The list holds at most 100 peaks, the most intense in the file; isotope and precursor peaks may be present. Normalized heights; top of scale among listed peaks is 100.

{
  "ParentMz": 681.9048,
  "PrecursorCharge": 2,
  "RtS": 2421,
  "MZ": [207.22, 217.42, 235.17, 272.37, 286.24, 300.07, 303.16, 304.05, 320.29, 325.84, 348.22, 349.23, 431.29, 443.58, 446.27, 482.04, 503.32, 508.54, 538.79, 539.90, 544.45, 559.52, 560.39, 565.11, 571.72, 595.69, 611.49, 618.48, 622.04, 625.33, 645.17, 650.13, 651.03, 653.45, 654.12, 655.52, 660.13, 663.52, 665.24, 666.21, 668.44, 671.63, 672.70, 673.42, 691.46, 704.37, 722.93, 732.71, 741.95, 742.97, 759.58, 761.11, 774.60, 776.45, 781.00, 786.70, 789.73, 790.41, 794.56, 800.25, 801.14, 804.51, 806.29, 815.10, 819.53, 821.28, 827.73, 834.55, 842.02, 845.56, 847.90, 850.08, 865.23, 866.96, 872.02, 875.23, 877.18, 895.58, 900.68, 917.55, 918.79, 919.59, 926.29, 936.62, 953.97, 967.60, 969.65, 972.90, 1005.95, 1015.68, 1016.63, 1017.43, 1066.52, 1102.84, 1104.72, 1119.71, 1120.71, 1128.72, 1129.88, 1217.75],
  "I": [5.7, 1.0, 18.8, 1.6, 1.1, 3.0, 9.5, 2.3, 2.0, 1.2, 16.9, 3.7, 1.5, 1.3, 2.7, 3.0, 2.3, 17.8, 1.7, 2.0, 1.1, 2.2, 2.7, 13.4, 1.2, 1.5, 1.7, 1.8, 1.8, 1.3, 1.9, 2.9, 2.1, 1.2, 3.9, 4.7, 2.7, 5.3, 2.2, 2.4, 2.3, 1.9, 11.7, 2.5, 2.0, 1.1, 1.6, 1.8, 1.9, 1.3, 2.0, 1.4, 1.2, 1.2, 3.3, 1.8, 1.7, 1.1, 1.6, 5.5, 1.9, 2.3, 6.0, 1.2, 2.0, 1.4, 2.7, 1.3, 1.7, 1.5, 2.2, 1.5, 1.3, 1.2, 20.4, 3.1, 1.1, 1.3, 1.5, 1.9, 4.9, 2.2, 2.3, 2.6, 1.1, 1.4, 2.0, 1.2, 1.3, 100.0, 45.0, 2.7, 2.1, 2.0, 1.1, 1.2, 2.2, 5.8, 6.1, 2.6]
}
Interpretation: YAIPVFILDALK
Estimated confidence: firm
Mods: none | Formula: C68H107N13O16 | Calculated mass: 1361.7959 Da | Precursor mass error: -0.6 ppm | Explained intensity: 54% | Bond coverage: 5 of 11 | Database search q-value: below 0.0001 | Protein: Glycerol-3-phosphate acyltransferase (plsY, A0AAC9W4G9) | Protein positions: 55-66 | Observed mass: 1361.795 Da | Order not shown by the fragments: Y1-A2, P4-F6, D9-K12
What each peak is: 207.22 -> a2 | 235.17 -> b2 | 320.29 -> a3 | 348.22 -> b3 | 446.27 -> y4 | 508.54 -> y9++ | 559.52 -> y5 | 565.11 -> y10++ | 655.52 -> y6-NH3 | 663.52 -> a6 | 691.46 -> b6 | 804.51 -> b7 | 1015.68 -> y9 | 1016.63 -> y9 isotope | 1128.72 -> y10

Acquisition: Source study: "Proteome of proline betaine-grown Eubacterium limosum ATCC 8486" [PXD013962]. Species: Eubacterium limosum. Experimental condition: strain: ATCC 8486; material: cells; medium: defined medium with 50 mM proline betaine; treatment: growth substrate proline betaine. Digestion was done with trypsin. Source instrument: Orbitrap Fusion. Fragment m/z values are accurate only to about 0.5.